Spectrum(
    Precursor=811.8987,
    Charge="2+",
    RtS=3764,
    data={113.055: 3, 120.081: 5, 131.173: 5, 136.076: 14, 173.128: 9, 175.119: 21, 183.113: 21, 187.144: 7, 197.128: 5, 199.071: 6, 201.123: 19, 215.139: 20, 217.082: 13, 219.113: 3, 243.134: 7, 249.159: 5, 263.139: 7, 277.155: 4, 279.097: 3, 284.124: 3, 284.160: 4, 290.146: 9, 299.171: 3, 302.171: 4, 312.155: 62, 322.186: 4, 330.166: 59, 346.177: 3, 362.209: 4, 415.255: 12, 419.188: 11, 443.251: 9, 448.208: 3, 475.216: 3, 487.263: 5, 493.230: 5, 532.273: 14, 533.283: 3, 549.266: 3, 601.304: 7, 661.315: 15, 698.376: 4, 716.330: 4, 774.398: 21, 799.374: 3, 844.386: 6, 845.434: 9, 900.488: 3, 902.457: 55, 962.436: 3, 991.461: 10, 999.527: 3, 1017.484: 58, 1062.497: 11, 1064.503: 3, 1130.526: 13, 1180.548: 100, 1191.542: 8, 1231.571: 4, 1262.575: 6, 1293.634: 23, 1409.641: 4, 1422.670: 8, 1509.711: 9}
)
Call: ISEIYDGALEIEDR 0.99
Monoisotopic mass: 1621.7835 Da
Bond coverage: 13 of 13
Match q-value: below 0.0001
Measured neutral mass: 1621.783 Da
Order not shown by the fragments: none
Assignments:
| m/z | ion |
|---|---|
| 175.12 | y1 |
| 290.15 | y2 |
| 419.19 | y3 |
| 532.27 | y4 |
| 661.32 | y5 |
| 774.40 | y6 |
| 845.43 | y7 |
| 902.46 | y8 |
| 1017.48 | y9 |
| 1180.55 | y10 |
| 1293.63 | y11 |
| 1422.67 | y12 |
| 1509.71 | y13 |
| 201.12 | b2 |
| 330.17 | b3 |
| 443.25 | b4 |
| 183.11 | b2-H2O |
| 312.16 | b3-H2O |
| 173.13 | a2 |
| 302.17 | a3 |
| 415.26 | a4 |
| 199.07 | int SE-H2O |
| 217.08 | int SE |
| 243.13 | int EI |
| 249.16 | int IY-CO |
| 277.16 | int IY |
| 279.10 | int YD |
| 493.23 | int SEIY |
| 136.08 | Imm-Y |
Apparently also in the isolation window: TLFAEAFQDNPGSAR [z=2] - b2 215.14, b3 362.21, y5 487.26, y6 601.30, y7 716.33, y8 844.39, y9 991.46, y10 1062.50, y11 1191.54, y12 1262.58, y13 1409.64

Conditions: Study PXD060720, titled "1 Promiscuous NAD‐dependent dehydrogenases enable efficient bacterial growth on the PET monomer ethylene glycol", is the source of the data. Sample: Paracoccus denitrificans SD1. Proteins were digested with trypsin. Mass spectrometer: Orbitrap Exploris 480. Fragmentation method: HCD.